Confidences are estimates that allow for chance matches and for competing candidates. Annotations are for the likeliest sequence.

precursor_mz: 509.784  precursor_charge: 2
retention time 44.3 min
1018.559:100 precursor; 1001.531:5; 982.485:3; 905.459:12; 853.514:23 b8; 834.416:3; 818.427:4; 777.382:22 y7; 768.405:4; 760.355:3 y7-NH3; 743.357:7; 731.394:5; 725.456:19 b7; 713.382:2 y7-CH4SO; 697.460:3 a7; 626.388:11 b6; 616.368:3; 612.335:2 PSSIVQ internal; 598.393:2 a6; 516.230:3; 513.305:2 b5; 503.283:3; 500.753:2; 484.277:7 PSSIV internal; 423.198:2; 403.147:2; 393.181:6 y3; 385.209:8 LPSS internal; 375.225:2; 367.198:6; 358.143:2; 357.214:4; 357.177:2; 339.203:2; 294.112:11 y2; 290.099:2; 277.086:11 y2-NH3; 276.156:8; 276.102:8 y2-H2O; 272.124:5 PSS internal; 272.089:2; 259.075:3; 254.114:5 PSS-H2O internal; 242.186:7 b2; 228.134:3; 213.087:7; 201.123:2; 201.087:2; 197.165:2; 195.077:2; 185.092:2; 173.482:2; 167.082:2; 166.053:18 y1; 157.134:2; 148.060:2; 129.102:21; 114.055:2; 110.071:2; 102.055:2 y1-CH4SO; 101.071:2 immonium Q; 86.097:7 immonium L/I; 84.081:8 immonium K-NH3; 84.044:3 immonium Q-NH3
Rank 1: KLPSSIVQM[+15.9949]
Conf.: near certain, 99%
Other possibilities: none close
Modifications: oxidation on M9; Elemental formula: C44H79N11O14S; Intensity explained: 68%; Bonds covered: 5 of 8; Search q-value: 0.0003

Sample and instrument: The sample originates from Homo sapiens. Experimental condition: run type: fraction series; strain: SK-N-MC expressing HLA-A*02:01; material: cells; health: Ewing sarcoma; treatment: untreated; extract: HLA class I peptides (bb7.2 immunoprecipitation); fraction: 1. Proteolytic digestion was not part of the sample preparation. Instrument = Orbitrap Fusion.